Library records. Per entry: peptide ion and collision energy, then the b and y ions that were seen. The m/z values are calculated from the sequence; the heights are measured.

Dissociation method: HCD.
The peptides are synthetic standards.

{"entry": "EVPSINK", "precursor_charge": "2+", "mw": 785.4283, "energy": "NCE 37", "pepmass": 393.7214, "peakList": [[147.113, 0.25, "y1"], [229.118, 0.06, "b2"], [261.156, 1.00, "y2"], [279.666, 0.33, "y5++"], [374.240, 0.23, "y3"], [413.203, 0.08, "b4"], [461.272, 0.67, "y4"], [558.325, 0.33, "y5"]]}

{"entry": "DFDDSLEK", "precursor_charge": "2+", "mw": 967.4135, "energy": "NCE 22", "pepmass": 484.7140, "peakList": [[147.113, 0.05, "y1"], [263.103, 0.25, "b2"], [276.155, 0.04, "y2"], [378.130, 0.04, "b3"], [389.239, 0.02, "y3"], [427.201, 0.08, "y7++"], [476.271, 0.06, "y4"], [591.298, 0.16, "y5"], [706.325, 1.00, "y6"], [853.394, 0.01, "y7"]]}

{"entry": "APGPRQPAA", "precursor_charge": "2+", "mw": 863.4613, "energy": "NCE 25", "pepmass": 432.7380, "peakList": [[169.097, 0.12, "b2"], [226.119, 0.03, "b3"], [258.145, 0.09, "y3"], [304.169, 0.11, "b6++"], [320.182, 0.01, "y6++"], [348.693, 0.08, "y7++"], [352.696, 0.26, "b7++"], [388.214, 0.51, "b8++"], [397.219, 1.00, "y8++"], [479.272, 0.01, "b5"], [607.331, 0.19, "b6"], [639.357, 0.08, "y6"], [696.379, 0.33, "y7"], [704.384, 0.01, "b7"], [775.421, 0.03, "b8"], [793.432, 0.04, "y8"]]}

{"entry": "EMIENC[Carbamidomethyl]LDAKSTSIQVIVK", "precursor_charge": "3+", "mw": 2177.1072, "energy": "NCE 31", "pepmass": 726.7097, "peakList": [[147.113, 0.32, "y1"], [246.181, 0.48, "y2"], [261.090, 0.64, "b2"], [359.265, 0.29, "y3"], [458.334, 0.13, "y4"], [551.845, 0.14, "y10++"], [586.392, 0.21, "y5"], [587.364, 0.18, "y11++"], [644.877, 0.17, "y12++"], [699.476, 0.12, "y6"], [701.419, 0.14, "y13++"], [781.435, 0.39, "y14++"], [786.508, 0.27, "y7"], [838.456, 0.97, "y15++"], [887.556, 0.20, "y8"], [902.977, 1.00, "y16++"], [959.519, 0.70, "y17++"], [974.588, 0.70, "y9"], [1102.683, 0.13, "y10"], [1173.720, 0.14, "y11"], [1288.747, 0.13, "y12"]]}

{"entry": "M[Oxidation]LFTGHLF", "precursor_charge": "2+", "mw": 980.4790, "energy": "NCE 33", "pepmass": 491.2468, "peakList": [[166.086, 0.23, "y1"], [261.127, 0.77, "b2"], [279.170, 0.29, "y2"], [408.195, 0.29, "b3"], [416.229, 0.41, "y3"], [473.251, 0.42, "y4"], [566.264, 0.38, "b5"], [574.298, 0.62, "y5"], [721.367, 1.00, "y6"], [834.451, 0.18, "y7"]]}

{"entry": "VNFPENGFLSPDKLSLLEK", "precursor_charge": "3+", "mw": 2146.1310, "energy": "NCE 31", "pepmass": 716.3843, "peakList": [[147.113, 0.30, "y1"], [214.119, 1.00, "b2"], [276.155, 0.08, "y2"], [361.187, 0.14, "b3"], [389.239, 0.10, "y3"], [502.324, 0.02, "y4"], [521.811, 0.03, "y9++"], [565.327, 0.04, "y10++"], [589.356, 0.07, "y5"], [723.914, 0.07, "y13++"], [780.935, 0.14, "y14++"], [830.535, 0.02, "y7"], [845.457, 0.19, "y15++"], [879.957, 0.07, "b16++"], [893.983, 0.91, "y16++"], [967.517, 0.19, "y17++"], [1024.539, 0.06, "y18++"], [1042.614, 0.22, "y9"], [1129.646, 0.19, "y10"], [1242.730, 0.09, "y11"]]}

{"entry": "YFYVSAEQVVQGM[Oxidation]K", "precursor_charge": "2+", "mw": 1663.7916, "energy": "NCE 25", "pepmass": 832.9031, "peakList": [[147.113, 0.06, "y1"], [294.148, 0.03, "y2"], [311.139, 0.71, "b2"], [351.170, 0.27, "y3"], [474.202, 0.71, "b3"], [479.228, 0.28, "y4"], [546.771, 0.03, "y10++"], [573.271, 0.14, "b4"], [578.297, 0.20, "y5"], [596.306, 0.03, "y11++"], [660.303, 0.05, "b5"], [677.365, 0.13, "y6"], [677.837, 0.14, "y12++"], [731.340, 0.04, "b6"], [751.371, 0.02, "y13++"], [805.424, 0.16, "y7"], [860.383, 0.04, "b7"], [934.466, 0.26, "y8"], [988.441, 0.06, "b8"], [1005.503, 0.30, "y9"], [1087.510, 0.08, "b9"], [1092.535, 1.00, "y10"], [1186.578, 0.05, "b10"], [1191.604, 0.33, "y11"], [1314.636, 0.02, "b11"], [1354.667, 0.24, "y12"]]}

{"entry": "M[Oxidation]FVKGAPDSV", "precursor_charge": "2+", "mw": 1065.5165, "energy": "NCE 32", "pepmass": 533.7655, "peakList": [[118.086, 0.92, "y1"], [205.118, 1.00, "y2"], [295.111, 0.57, "b2"], [374.197, 0.14, "b7++"], [394.180, 0.64, "b3"], [417.198, 0.50, "y4"], [431.710, 0.13, "b8++"], [650.333, 0.86, "b6"], [673.352, 0.25, "y7"], [772.420, 0.28, "y8"], [862.413, 0.59, "b8"], [919.488, 0.12, "y9"], [949.445, 0.26, "b9"]]}

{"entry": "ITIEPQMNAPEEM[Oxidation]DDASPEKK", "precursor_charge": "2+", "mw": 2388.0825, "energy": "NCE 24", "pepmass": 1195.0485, "peakList": [[215.139, 0.04, "b2"], [275.208, 0.08, "y2"], [457.266, 0.10, "b4"], [501.303, 0.19, "y4"], [588.335, 0.05, "y5"], [659.372, 0.12, "y6"], [682.377, 0.03, "b6"], [774.399, 0.07, "y7"], [813.417, 0.06, "b7"], [889.426, 0.04, "y8"], [927.460, 0.05, "b8"], [966.919, 1.00, "y17++"], [998.498, 0.16, "b9"], [1031.441, 0.16, "y18++"], [1087.983, 0.15, "y19++"], [1138.506, 0.03, "y20++"], [1165.504, 0.05, "y10"], [1391.599, 0.27, "y12"], [1462.637, 0.09, "y13"], [1576.680, 0.06, "y14"], [1615.698, 0.04, "b14"], [1801.762, 0.02, "b16"], [1888.794, 0.05, "b17"], [1932.831, 0.08, "y17"]]}

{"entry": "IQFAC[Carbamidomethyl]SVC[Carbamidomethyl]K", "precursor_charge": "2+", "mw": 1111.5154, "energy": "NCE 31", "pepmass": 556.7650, "peakList": [[147.113, 0.05, "y1"], [242.150, 0.42, "b2"], [307.143, 0.34, "y2"], [327.141, 0.02, "y5++"], [362.659, 0.02, "y6++"], [389.218, 0.04, "b3"], [406.212, 0.08, "y3"], [436.194, 0.01, "y7++"], [493.244, 0.15, "y4"], [500.223, 0.01, "y8++"], [653.275, 0.22, "y5"], [724.312, 0.29, "y6"], [871.380, 1.00, "y7"], [999.439, 0.09, "y8"]]}

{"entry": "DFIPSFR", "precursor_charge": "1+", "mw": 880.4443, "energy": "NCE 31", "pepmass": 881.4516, "peakList": [[175.119, 0.26, "y1"], [263.103, 0.16, "b2"], [322.187, 0.05, "y2"], [376.187, 0.06, "b3"], [506.272, 0.25, "y4"], [619.356, 0.06, "y5"], [766.425, 1.00, "y6"]]}